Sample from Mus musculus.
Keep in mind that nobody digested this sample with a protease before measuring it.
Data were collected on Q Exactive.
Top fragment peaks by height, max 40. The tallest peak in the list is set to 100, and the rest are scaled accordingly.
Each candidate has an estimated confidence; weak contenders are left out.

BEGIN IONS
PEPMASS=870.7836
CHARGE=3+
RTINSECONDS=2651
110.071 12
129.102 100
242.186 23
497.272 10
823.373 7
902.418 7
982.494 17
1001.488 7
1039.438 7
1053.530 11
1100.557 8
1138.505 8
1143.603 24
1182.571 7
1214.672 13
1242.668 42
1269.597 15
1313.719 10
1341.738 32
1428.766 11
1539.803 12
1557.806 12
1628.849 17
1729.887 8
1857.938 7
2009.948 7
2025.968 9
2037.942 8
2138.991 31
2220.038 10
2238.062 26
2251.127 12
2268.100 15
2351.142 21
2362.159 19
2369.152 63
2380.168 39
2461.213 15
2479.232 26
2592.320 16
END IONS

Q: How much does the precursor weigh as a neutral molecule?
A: Mass (neutral) 2609.329 Da, computed as (m/z − 1.00728) × 3.

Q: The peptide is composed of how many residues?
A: Length: 23 residues.

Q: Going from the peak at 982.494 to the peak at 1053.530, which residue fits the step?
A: Observed difference: 71.036. Matching residue: alanine (A). Residue mass: 71.037.

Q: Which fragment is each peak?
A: y4 (497.272); y8 (982.494); y9 (1053.530); y10 (1182.571); y11 (1269.597); y18 (2025.968); y20 (2268.100); y21 (2369.152); b2 (242.186); b10 (1143.603); b11 (1242.668); b12 (1341.738); b13 (1428.766); b14 (1557.806); b15 (1628.849); b16 (1729.887); b17 (1857.938); b20 (2251.127); b21 (2380.168); b22 (2479.232); y21-H2O (2351.142); b14-H2O (1539.803); b21-H2O (2362.159); b22-H2O (2461.213); a11 (1214.672); imm(H) (110.071)

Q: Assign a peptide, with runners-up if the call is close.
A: IKTIETRDGEVVSEATQQQHEVL
ID confidence: 0.99
Alternatives: none in contention

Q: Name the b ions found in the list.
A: b2, b10, b11, b12, b13, b14, b15, b16, b17, b20, b21 and b22.

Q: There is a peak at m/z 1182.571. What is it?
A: The peak at m/z 1182.571 is assigned to y10, which represents the last 10 residues (EATQQQHEVL), charge 1+.

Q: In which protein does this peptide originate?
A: Desmin (Des, P31001), residues 447 to 469.